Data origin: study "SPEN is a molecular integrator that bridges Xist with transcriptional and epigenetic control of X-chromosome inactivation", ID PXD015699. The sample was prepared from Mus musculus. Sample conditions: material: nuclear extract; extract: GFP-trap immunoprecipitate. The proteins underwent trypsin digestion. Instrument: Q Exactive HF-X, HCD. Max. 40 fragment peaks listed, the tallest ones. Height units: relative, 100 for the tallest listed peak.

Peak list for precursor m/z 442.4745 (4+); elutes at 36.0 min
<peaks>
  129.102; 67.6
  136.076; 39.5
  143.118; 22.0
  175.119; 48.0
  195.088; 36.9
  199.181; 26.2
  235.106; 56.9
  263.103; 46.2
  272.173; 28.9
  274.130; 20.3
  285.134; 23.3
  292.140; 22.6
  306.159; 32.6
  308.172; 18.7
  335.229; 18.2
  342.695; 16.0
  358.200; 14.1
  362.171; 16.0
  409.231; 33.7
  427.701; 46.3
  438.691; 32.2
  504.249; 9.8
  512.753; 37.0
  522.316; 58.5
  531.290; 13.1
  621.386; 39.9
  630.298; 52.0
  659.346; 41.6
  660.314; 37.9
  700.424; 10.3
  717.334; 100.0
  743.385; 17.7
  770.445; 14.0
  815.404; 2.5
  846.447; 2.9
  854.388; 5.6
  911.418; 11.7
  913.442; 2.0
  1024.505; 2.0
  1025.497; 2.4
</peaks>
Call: GPHPPSGLLGHGPQEMR (prob. 0.99)
Elemental formula: C76H119N25O22S
Monoisotopic mass: 1765.8682 Da
Mass error: +0.4 ppm
Share of listed intensity explained: 40%
Bonds covered: 9 of 16
Source protein: pre-mRNA 3' end processing protein WDR33 (Wdr33, Q8K4P0)
Location: 806-822
Organism: Mus musculus
Observed mass: 1765.869 Da
Residues whose order the peaks leave open: G1-H3, P4-G7, P13-E15
Fragment annotation:
- y1, 175.119
- b3-H2O, 274.130
- b3, 292.140
- y2, 306.159
- int. LGH, 308.172
- y7^2+, 427.701
- y9^2+, 512.753
- b7, 630.298
- y5, 660.314
- y6, 717.334
- b8, 743.385
- y7, 854.388
- y8, 911.418
- y9, 1024.505